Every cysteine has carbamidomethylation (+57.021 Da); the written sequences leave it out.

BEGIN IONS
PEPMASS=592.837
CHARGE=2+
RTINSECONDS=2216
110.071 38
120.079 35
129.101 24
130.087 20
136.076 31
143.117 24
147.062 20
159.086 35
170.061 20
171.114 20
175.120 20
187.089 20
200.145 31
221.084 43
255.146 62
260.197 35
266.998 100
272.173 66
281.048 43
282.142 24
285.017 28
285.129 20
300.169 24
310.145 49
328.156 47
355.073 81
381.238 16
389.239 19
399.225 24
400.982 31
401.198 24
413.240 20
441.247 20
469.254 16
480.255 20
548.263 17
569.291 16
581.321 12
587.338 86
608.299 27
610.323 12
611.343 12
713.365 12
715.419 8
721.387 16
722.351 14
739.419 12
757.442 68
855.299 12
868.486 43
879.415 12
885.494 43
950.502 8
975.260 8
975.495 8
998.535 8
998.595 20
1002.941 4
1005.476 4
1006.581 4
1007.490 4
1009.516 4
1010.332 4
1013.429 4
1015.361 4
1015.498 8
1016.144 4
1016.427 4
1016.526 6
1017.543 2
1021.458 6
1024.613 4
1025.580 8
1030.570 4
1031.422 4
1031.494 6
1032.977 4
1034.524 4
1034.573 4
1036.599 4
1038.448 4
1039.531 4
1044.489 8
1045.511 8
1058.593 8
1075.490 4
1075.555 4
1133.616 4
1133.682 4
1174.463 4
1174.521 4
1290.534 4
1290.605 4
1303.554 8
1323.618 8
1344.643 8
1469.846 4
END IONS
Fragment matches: 587.338: y5, 757.442: y7, 272.173: a2, 885.494: y8, 260.197: y2, 300.169: b2, 129.101: y1-H2O, 130.087: y1-NH3, 998.595: y9, 389.239: y3
Shortlist: {"WIQGLPTEIK": "very strong, 99%"}
Modifications: none | Formula: C56H89N13O15 | Theoretical neutral mass: 1183.6601 Da | Intensity explained: 22% | Backbone bonds with an ion: 6 of 9 | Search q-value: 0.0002 | Order not shown by the fragments: G4-L5, P6-T7, I9-K10

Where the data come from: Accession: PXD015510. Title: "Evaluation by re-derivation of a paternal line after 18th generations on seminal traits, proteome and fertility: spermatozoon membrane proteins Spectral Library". Sample source (organism): Oryctolagus cuniculus cuniculus. For digestion, trypsin was used. Acquisition instrument: TripleTOF 5600.